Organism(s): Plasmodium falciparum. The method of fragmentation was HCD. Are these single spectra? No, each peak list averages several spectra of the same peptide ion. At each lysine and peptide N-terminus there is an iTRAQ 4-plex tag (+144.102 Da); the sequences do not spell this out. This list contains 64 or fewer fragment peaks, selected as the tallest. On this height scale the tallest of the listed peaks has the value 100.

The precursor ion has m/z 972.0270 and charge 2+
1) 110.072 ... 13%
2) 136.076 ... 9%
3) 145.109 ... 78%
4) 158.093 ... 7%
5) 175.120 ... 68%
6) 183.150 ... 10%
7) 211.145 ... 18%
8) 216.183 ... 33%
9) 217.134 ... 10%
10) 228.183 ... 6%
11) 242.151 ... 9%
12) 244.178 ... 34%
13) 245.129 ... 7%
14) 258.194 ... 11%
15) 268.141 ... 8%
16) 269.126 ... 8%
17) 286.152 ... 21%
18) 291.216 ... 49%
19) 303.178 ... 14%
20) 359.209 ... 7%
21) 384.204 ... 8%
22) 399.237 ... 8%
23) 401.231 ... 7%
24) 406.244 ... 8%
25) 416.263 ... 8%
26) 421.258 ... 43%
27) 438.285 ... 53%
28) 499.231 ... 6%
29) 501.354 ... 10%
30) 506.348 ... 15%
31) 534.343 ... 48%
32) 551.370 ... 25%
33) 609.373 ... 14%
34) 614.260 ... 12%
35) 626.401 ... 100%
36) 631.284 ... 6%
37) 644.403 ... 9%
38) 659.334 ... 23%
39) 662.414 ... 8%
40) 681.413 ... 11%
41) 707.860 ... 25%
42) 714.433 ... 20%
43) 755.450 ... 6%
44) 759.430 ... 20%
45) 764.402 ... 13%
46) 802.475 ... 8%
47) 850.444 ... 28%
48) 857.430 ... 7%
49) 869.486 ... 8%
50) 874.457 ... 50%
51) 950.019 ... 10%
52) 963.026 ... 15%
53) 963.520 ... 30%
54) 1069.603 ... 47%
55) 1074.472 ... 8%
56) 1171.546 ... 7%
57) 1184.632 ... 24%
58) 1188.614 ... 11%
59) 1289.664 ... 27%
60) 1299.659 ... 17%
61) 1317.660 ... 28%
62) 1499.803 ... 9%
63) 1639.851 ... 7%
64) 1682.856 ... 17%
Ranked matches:
1) VPFRDDVTNEPLIQR (0.99)
PTMs: only the fixed ones; Elemental formula: C83[13C]3H139N24[15N]O26; Protein: Adenylate kinase 1 (AK1, Q8IJV6); Residues: 174-188
Ion assignments:
145.109,cleaved tag
158.093,y1-17
175.120,y1
183.150,int. PL-28
211.145,int. PL
216.183,a1
217.134,int. PF-28
242.151,int. IQ
244.178,b1
245.129,int. PF
286.152,y2-17
303.178,y2
399.237,y3-17
401.231,int. PFR
416.263,y3
609.373,y5-17
626.401,y5
631.284,int. PFRDD
644.403,b4
659.334,b10^2
707.860,b11^2
755.450,y6
759.430,b5
764.402,b12^2
850.444,y14^2
857.430,b6-17
869.486,y7
874.457,b6
963.026,precursor-18^2
963.520,precursor-17^2
1069.603,y9
1184.632,y10
1188.614,b9
1289.664,a10
1299.659,y11
1317.660,b10
1682.856,y14-17